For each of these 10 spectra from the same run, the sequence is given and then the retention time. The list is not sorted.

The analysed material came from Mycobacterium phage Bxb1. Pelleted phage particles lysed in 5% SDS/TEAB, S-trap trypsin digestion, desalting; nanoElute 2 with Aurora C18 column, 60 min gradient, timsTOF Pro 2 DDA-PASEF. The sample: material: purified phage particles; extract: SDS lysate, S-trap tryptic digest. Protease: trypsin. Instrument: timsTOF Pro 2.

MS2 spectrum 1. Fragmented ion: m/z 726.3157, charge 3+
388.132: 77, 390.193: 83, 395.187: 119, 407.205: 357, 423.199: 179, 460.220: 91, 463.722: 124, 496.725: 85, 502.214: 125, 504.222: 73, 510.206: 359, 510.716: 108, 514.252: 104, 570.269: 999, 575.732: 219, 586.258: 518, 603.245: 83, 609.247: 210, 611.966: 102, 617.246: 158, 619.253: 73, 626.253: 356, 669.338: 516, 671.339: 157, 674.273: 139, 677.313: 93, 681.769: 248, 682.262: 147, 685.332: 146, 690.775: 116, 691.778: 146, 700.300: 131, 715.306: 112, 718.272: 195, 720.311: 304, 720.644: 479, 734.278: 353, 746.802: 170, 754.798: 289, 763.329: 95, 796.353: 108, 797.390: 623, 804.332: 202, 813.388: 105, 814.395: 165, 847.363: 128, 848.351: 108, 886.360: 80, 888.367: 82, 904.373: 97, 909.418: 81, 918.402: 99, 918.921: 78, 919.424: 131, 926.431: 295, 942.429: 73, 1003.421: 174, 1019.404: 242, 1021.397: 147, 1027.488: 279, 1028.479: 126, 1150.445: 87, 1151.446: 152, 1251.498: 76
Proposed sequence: RAEM(ox)DDIGDMTEQVYTMR (0.99)
Annotation: 407.21: y3 +TMR, 570.27: y4 +Y, 669.34: y5 +V, 797.39: y6 +Q, 926.43: y7 +E, 463.72: y7^2+, 1027.49: y8 +T, 514.25: y8^2+, 504.22: b4, 619.25: b5 +D, 734.28: b6 +D, 847.36: b7 +I, 904.37: b8 +G, 1019.40: b9 +D, 510.21: b9^2+, 1150.45: b10 +M, 575.73: b10^2+, 1251.50: b11 +T, 626.25: b11^2+, 690.78: b12^2+ +E, 754.80: b13^2+ +Q, 804.33: b14^2+ +V, 390.19: y6-18^2+, 909.42: y7-17, 886.36: b8-18, 617.25: b11-18^2+, 681.77: b12-18^2+, 682.26: b12-17^2+, 720.31: p-18^3+, 720.64: p-17^3+
RT: 33.4 min

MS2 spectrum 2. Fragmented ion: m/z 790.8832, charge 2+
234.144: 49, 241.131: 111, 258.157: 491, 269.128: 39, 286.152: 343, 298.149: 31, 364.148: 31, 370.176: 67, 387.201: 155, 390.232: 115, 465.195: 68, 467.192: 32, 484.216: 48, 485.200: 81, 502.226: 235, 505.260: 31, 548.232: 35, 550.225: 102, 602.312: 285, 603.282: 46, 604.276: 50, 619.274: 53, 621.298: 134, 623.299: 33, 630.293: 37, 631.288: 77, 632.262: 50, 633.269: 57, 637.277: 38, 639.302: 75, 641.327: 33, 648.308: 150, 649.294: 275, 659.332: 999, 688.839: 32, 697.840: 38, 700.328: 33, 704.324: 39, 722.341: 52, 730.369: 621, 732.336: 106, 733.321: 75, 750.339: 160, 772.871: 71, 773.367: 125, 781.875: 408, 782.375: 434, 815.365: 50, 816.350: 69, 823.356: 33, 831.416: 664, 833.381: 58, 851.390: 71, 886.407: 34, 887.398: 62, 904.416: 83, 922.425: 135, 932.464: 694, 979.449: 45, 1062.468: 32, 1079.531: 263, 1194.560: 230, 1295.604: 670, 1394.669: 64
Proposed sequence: WVTDFTTAGPDGVSK (0.99)
Annotation: 234.14: y2 +SK, 390.23: y4 +GV, 505.26: y5 +D, 602.31: y6 +P, 659.33: y7 +G, 730.37: y8 +A, 831.42: y9 +T, 932.46: y10 +T, 1079.53: y11 +F, 1194.56: y12 +D, 1295.60: y13 +T, 648.31: y13^2+, 1394.67: y14 +V, 697.84: y14^2+, 286.15: b2 +WV, 387.20: b3 +T, 502.23: b4 +D, 649.29: b5 +F, 750.34: b6 +T, 851.39: b7 +T, 922.43: b8 +A, 979.45: b9 +G, 641.33: y7-18, 639.30: y13-18^2+, 688.84: y14-18^2+, 484.22: b4-18, 631.29: b5-18, 732.34: b6-18, 833.38: b7-18, 904.42: b8-18, 258.16: a2, 621.30: a5, 781.88: p-18^2+, 364.15: internal TDF, 465.20: internal TDFT, 782.38: p-18^2+ M+1
RT: 34.4 min

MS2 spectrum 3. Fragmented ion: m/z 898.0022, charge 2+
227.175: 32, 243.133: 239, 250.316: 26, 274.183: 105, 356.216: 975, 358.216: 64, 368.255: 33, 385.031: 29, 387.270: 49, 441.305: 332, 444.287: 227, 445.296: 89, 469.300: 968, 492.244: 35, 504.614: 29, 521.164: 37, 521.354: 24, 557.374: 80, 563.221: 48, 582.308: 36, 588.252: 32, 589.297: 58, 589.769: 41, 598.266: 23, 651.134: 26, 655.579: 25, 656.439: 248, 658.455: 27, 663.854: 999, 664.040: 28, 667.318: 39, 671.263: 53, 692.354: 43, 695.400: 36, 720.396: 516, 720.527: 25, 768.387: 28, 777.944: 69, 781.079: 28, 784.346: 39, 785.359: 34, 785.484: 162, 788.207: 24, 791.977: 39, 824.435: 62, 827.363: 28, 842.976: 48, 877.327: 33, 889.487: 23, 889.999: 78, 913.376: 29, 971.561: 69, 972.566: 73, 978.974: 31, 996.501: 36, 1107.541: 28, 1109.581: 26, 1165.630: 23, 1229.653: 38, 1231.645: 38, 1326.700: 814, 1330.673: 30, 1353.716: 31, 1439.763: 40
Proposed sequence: LEILPEEWEVLGIVR (0.99)
Annotation: 274.18: y2 +VR, 387.27: y3 +I, 444.29: y4 +G, 557.37: y5 +L, 656.44: y6 +V, 785.48: y7 +E, 971.56: y8 +W, 1229.65: y10 +EE, 1326.70: y11 +P, 663.85: y11^2+, 720.40: y12^2+ +L, 243.13: b2 +LE, 356.22: b3 +I, 469.30: b4 +L, 695.40: b6 +PE, 824.44: b7 +E, 441.31: a4, 889.49: p-17^2+, 227.18: internal IL, 671.26: internal PEEWE, 972.57: y8 M+1
RT: 58.4 min

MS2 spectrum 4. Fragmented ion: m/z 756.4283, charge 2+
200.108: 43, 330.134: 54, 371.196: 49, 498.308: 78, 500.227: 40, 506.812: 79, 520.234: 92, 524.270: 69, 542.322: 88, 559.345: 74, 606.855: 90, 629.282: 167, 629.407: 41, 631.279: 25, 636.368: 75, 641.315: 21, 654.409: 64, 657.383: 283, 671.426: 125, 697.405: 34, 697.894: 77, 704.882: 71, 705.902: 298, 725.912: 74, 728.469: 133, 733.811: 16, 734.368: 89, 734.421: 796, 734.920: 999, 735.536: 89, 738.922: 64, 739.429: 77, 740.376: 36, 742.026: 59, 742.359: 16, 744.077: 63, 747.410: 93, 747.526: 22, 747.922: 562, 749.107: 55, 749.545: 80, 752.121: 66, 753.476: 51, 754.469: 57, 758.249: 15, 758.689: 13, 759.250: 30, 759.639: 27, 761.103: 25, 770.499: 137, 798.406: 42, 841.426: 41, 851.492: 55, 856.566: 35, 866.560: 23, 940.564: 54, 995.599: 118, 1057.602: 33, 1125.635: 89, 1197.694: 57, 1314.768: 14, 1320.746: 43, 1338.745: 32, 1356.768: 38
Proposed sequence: TPTAEEIVLINRR (0.99)
Annotation: 671.43: y5, 770.50: y6 +V, 506.81: y8^2+ +EI, 606.86: y10^2+ +AE, 657.38: y11^2+ +T, 705.90: y12^2+ +P, 371.20: b4, 500.23: b5 +E, 629.28: b6 +E, 742.36: b7 +I, 841.43: b8 +V, 654.41: y5-17, 753.48: y6-17, 866.56: y7-17, 995.60: y8-17, 498.31: y8-17^2+, 697.41: y12-17^2+, 747.41: p-18^2+, 747.92: p-17^2+, 641.32: internal PTAEEI
RT: 31.0 min

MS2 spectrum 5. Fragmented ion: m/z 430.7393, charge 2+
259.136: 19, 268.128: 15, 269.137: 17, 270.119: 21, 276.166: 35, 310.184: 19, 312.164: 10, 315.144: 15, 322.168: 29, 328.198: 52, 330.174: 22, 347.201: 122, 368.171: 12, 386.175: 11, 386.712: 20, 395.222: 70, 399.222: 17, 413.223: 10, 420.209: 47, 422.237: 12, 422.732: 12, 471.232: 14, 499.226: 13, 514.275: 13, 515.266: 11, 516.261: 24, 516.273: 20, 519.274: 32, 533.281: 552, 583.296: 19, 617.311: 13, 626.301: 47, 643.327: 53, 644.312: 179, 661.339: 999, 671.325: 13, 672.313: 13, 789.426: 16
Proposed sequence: AKQWATR (0.99)
Annotation: 276.17: y2 +TR, 347.20: y3 +A, 533.28: y4 +W, 661.34: y5 +Q, 789.43: y6 +K, 395.22: y6^2+, 328.20: b3 +AKQ, 514.28: b4 +W, 259.14: y2-17, 330.17: y3-17, 515.27: y4-18, 516.26: y4-17, 643.33: y5-18, 644.31: y5-17, 322.17: y5-18^2+, 386.71: y6-17^2+, 310.18: b3-18, 315.14: internal QW
RT: 7.8 min

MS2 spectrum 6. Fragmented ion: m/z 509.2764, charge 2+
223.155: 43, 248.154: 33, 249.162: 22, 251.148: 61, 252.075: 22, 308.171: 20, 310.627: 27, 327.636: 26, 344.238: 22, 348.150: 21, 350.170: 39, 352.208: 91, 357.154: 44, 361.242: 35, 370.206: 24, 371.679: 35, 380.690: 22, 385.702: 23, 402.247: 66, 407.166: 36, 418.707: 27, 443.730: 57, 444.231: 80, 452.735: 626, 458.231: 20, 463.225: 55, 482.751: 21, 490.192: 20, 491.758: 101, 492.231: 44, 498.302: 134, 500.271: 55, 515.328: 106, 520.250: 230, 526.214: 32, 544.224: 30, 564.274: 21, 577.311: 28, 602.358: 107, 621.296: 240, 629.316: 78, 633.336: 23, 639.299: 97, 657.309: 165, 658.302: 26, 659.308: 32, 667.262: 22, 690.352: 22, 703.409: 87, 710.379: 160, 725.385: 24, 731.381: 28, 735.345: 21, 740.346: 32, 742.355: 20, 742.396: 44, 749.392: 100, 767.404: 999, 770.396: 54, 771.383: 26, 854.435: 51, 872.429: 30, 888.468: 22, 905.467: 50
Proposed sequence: IHGPDHLTK (0.99)
Annotation: 361.24: y3 +LTK, 498.30: y4 +H, 710.38: y6 +PD, 767.40: y7 +G, 452.74: y8^2+ +H, 251.15: b2 +IH, 308.17: b3 +G, 520.25: b5 +PD, 657.31: b6 +H, 770.40: b7 +L, 385.70: b7^2+, 749.39: y7-18, 443.73: y8-18^2+, 639.30: b6-18, 223.16: a2, 629.32: a6, 742.40: a7, 500.27: p-18^2+, 407.17: internal HGPD, 564.27: internal PDHLT
RT: 10.4 min

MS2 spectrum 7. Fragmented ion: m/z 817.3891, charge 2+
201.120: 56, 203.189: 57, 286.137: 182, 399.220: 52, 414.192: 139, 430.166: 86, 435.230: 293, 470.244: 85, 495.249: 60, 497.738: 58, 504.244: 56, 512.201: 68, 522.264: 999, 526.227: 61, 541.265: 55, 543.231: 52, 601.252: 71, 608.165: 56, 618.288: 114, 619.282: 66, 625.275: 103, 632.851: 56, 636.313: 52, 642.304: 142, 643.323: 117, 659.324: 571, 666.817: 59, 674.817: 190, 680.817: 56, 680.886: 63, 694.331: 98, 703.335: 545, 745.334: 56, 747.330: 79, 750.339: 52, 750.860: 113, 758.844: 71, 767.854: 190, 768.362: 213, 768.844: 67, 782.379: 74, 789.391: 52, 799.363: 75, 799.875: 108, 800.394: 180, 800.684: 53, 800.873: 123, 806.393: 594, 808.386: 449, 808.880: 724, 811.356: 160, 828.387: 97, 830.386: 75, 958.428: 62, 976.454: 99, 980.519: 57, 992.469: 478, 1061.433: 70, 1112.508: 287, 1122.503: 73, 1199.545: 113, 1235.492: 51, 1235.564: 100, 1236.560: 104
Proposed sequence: VEGLNEWFHSPYR (0.99)
Annotation: 435.23: y3 +PYR, 522.26: y4 +S, 659.32: y5 +H, 806.39: y6 +F, 992.47: y7 +W, 1235.56: y9 +NE, 618.29: y9^2+, 674.82: y10^2+ +L, 703.34: y11^2+ +G, 767.85: y12^2+ +E, 286.14: b3 +VEG, 399.22: b4 +L, 642.30: b6 +NE, 828.39: b7 +W, 1112.51: b9 +FH, 1199.55: b10 +S, 504.24: y4-18, 694.33: y11-18^2+, 758.84: y12-18^2+, 495.25: b5-18, 625.28: b6-17, 811.36: b7-17, 958.43: b8-17, 201.12: a2, 800.39: a7, 808.39: p-18^2+, 808.88: p-17^2+, 430.17: internal NEW, 768.36: y12^2+ M+1, 1236.56: y9 M+1
RT: 38.7 min

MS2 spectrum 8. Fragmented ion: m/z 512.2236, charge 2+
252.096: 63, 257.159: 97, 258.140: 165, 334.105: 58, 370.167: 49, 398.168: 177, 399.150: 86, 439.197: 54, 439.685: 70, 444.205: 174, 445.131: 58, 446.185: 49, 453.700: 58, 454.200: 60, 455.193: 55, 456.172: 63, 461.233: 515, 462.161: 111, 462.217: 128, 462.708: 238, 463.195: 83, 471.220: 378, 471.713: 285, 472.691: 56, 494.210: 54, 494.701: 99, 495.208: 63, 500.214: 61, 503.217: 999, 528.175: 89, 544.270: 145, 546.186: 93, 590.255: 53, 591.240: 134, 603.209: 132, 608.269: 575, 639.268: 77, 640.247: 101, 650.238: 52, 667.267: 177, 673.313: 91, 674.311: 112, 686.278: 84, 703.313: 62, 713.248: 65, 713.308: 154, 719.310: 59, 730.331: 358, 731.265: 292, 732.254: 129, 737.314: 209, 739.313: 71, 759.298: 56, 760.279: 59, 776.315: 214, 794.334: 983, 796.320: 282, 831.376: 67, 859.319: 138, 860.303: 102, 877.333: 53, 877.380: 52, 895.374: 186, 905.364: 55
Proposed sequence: QTGEM(ox)GEQK (0.99)
Annotation: 461.23: y4, 608.27: y5 +M(ox), 737.31: y6 +E, 794.33: y7 +G, 895.37: y8 +T, 877.33: b8, 257.16: y2-18, 258.14: y2-17, 444.21: y4-17, 544.27: y5-64, 590.26: y5-18, 591.24: y5-17, 673.31: y6-64, 719.31: y6-18, 730.33: y7-64, 776.32: y7-18, 831.38: y8-64, 877.38: y8-18, 439.69: y8-17^2+, 398.17: b4-18, 399.15: b4-17, 546.19: b5-17, 603.21: b6-17, 731.27: b7-18, 732.25: b7-17, 859.32: b8-18, 860.30: b8-17, 503.22: p-18^2+, 334.11: internal GEM(ox), 462.16: internal M(ox)GEQ
RT: 5.2 min

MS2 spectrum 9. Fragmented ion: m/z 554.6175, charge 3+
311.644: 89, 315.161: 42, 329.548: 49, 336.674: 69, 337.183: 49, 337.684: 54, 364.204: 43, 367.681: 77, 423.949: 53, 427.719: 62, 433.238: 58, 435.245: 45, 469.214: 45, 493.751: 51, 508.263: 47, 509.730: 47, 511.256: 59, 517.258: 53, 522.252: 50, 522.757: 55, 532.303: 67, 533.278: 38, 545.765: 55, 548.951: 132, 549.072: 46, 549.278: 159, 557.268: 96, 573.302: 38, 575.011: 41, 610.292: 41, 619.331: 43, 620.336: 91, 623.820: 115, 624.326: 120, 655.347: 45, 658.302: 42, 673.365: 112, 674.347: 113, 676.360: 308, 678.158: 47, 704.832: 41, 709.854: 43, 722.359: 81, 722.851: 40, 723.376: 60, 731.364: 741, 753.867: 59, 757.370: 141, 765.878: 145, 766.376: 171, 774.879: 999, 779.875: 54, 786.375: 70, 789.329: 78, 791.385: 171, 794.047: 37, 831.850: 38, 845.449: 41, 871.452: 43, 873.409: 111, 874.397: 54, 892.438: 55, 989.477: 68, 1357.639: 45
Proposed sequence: LSNTRTPTDGSVTNAK (0.99)
Annotation: 433.24: y4, 532.30: y5 +V, 619.33: y6 +S, 676.36: y7 +G, 791.39: y8 +D, 892.44: y9 +T, 989.48: y10 +P, 545.77: y11^2+ +T, 623.82: y12^2+ +R, 674.35: y13^2+ +T, 731.36: y14^2+ +N, 774.88: y15^2+ +S, 315.16: b3 +LSN, 673.37: b6 +TRT, 337.18: b6^2+, 871.45: b8 +PT, 493.75: b9^2+ +D, 522.25: b10^2+ +G, 722.85: b14^2+, 722.36: y14-18^2+, 765.88: y15-18^2+, 766.38: y15-17^2+, 655.35: b6-18, 427.72: b8-17^2+, 557.27: b11-17^2+, 548.95: p-17^3+, 522.76: b10^2+ M+1, 624.33: y12^2+ M+1
RT: 12.2 min

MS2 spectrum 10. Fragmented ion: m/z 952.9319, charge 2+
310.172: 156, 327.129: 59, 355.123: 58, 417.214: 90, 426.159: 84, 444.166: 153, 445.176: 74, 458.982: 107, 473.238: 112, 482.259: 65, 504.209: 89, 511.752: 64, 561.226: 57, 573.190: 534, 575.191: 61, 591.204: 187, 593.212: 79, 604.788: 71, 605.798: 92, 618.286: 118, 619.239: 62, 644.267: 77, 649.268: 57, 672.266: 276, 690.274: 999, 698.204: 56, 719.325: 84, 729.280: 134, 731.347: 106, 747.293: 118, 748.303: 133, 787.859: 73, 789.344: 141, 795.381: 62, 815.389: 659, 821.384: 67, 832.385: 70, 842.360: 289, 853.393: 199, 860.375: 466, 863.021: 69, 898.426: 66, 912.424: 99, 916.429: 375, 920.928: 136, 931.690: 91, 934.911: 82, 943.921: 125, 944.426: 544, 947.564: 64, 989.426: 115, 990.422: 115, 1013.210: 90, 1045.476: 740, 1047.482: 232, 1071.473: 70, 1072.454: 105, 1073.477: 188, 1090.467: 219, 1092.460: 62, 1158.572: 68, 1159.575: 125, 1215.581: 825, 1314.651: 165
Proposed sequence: EADGAM(ox)VGIETPTGSYYK (0.99)
Annotation: 310.17: y2 +YK, 473.24: y3 +Y, 815.39: y7, 916.43: y8 +T, 1045.48: y9 +E, 1158.57: y10 +I, 1215.58: y11 +G, 1314.65: y12 +V, 731.35: y13^2+ +M(ox), 795.38: y15^2+ +GA, 444.17: b5, 591.20: b6 +M(ox), 690.27: b7 +V, 747.29: b8 +G, 860.38: b9 +I, 989.43: b10 +E, 1090.47: b11 +T, 898.43: y8-18, 355.12: b4-18, 426.16: b5-18, 573.19: b6-18, 672.27: b7-18, 729.28: b8-18, 842.36: b9-18, 1072.45: b11-18, 832.39: a9, 920.93: p-64^2+, 943.92: p-18^2+, 944.43: p-17^2+, 417.21: internal M(ox)VGI, 990.42: b10 M+1
RT: 28.9 min